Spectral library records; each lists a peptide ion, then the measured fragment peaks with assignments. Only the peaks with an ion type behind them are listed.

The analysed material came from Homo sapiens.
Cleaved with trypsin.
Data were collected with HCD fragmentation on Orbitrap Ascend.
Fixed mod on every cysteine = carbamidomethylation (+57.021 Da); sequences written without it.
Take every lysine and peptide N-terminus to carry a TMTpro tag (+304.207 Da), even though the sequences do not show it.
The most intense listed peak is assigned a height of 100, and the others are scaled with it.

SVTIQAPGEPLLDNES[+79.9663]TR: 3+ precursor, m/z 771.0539
155.0812	25 "PG internal"
175.1186	4 "y1"
183.1488	16 "PL-CO internal"
211.1438	11 "PL internal"
242.1494	7 "IQ internal"
276.1663	13 "y2"
284.1236	47 "PGE internal"
345.1876	5 "y3-H3PO4"
355.1605	7 "APGE internal"
381.1760	4 "PGEP internal"
392.2460	12 "b1"
439.2544	3 "PLLD internal"
463.3198	4 "a2"
474.2296	5 "y4-H3PO4"
491.3145	20 "b2"
513.7636	20 "y9-H3PO4^2"
562.7524	5 "y9^2"
574.3516	34 "b3-H2O"
588.2728	29 "y5-H3PO4"
592.3622	79 "b3"
607.3433	3 "PGEPLL internal"
655.3218	25 "y12-H3PO4^2"
677.4513	7 "a4"
686.2518	4 "y5"
687.4357	12 "b4-H2O"
690.8395	5 "y13-H3PO4^2"
703.2993	24 "y6-H3PO4"
705.4458	48 "b4"
801.2761	9 "y6"
805.5087	6 "a5"
816.3831	26 "y7-H3PO4"
833.5042	64 "b5"
876.5471	5 "a6"
904.5411	70 "b6"
914.3593	8 "y7"
929.4666	11 "y8-H3PO4"
1026.5193	100 "y9-H3PO4"
1124.4962	28 "y9"
1155.5618	5 "y10-H3PO4"
1187.6570	9 "b9"
1212.5835	17 "y11-H3PO4"
1309.6364	61 "y12-H3PO4"
1380.6735	7 "y13-H3PO4"
1407.6135	15 "y12"
Match probability: 0.95

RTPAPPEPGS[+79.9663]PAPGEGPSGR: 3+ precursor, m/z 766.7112
155.0815	2 "PG internal"
175.1188	3 "y1"
284.1241	2 "EPG internal"
324.1552	3 "PPE internal"
365.7303	4 "b4^2"
378.6852	4 "y8^2"
414.2566	5 "b5^2"
456.2196	2 "y5-NH3"
473.2465	14 "y5"
497.2409	2 "y11-H3PO4^2"
527.3044	18 "b7^2"
545.3367	3 "b2-NH3"
604.3416	2 "b9^2"
638.8525	26 "b10-H3PO4^2"
659.3108	2 "y7"
687.3807	2 "b11-H3PO4^2"
702.4586	4 "a4"
713.4269	7 "b4-NH3"
722.8980	4 "b12-H3PO4^2"
723.3990	5 "b12-H3PO4^2 isotope"
730.4537	7 "b4"
734.0525	45 "p-H3PO4^3"
734.3865	100 "p-H3PO4^3 isotope"
735.8518	4 "y16-H3PO4^2"
739.3366	3 "y8-NH3"
756.3632	26 "y8"
761.0427	3 "p-NH3^3"
771.8856	2 "b12^2"
827.4011	3 "y9"
864.4614	2 "b15-H3PO4^2"
924.4529	34 "y10"
993.4736	2 "y11-H3PO4"
1025.6073	6 "a7"
1050.4939	2 "y12-H3PO4"
1053.6018	12 "b7"
1147.5493	12 "y13-H3PO4"
1245.5255	3 "y13"
1276.6991	2 "b10-H3PO4"
1373.6453	2 "y15-H3PO4"
1470.6990	2 "y16-H3PO4"
1471.7067	3 "y16-H3PO4 isotope"
Match probability: 0.99

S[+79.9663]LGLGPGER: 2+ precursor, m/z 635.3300
175.1185	7 "y1"
305.2147	2 "whole tag"
441.2085	3 "y4-NH3"
458.2355	2 "y4"
487.3195	2 "b2-H3PO4"
498.2297	3 "y5-NH3"
515.2562	3 "y5"
544.3434	2 "b3-H3PO4"
586.3411	100 "p-H3PO4^2"
626.3261	1 "p-H2O^2"
628.3421	1 "y6"
657.4253	4 "b4-H3PO4"
685.3606	3 "y7"
714.4457	4 "b5-H3PO4"
798.4443	4 "y8"
812.4269	1 "b5"
868.5215	1 "b7-H3PO4"
997.5562	2 "b8-H3PO4"
Match probability: 0.99